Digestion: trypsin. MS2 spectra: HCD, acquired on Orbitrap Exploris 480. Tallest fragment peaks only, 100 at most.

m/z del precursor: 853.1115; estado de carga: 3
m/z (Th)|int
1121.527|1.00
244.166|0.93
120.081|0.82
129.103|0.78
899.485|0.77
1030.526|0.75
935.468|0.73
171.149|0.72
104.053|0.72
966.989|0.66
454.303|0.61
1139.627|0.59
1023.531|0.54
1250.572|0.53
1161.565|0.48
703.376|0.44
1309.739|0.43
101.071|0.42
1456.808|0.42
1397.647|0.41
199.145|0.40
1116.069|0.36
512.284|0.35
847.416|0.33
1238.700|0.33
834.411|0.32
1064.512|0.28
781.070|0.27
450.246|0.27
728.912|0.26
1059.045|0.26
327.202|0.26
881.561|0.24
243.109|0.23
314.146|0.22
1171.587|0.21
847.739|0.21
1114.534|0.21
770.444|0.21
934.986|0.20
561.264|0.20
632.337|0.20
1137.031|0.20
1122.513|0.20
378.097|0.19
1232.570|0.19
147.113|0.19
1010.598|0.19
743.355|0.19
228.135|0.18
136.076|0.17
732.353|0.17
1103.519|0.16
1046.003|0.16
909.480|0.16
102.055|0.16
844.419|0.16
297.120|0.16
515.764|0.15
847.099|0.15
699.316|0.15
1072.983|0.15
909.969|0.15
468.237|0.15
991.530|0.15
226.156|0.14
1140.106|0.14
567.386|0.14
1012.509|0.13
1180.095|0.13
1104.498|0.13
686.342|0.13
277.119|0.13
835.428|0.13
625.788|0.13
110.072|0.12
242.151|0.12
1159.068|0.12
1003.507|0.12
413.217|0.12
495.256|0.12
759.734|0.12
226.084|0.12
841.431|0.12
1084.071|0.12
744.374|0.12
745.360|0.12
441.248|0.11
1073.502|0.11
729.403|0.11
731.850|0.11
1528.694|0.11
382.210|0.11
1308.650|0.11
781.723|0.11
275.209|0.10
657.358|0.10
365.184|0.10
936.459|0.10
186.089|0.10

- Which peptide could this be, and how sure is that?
  * VVQNAIDDM[Oxidation]VFAVEEGKEIPLPK, probability 99%

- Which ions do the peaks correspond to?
  147.113 y1
244.166 y2
454.303 y4
567.386 y5
1010.598 y9
1139.627 y10
1238.700 y11
1309.739 y12
1456.808 y13
728.912 y13++
909.480 y16++
966.989 y17++
1023.531 y18++
1059.045 y19++
1116.069 y20++
1180.095 y21++
199.145 b2
327.202 b3
441.248 b4
512.284 b5
129.103 y1-H2O
226.156 y2-H2O
934.986 y17-CH4SO++
991.530 y18-CH4SO++
1084.071 y20-CH4SO++
1171.587 y21-NH3++
495.256 b5-NH3
171.149 a2
314.146 internal QNA
378.097 internal DDM[Oxidation]
413.217 internal VQNA
101.071 immonium Q
102.055 immonium E
104.053 immonium M
120.081 immonium F
Further peaks fit a co-eluting peptide: ATLKENLEMMFEGETMANNEKK (3+, m/z 853.41): y2 275.209, y5 632.337, b6 657.358, y6 703.376, b7 770.444, y7 834.411, b8 899.485, y8 935.468, b9 1030.526, y9 1064.512, y10 1121.527, b10 1161.565, y11 1250.572, y12 1397.647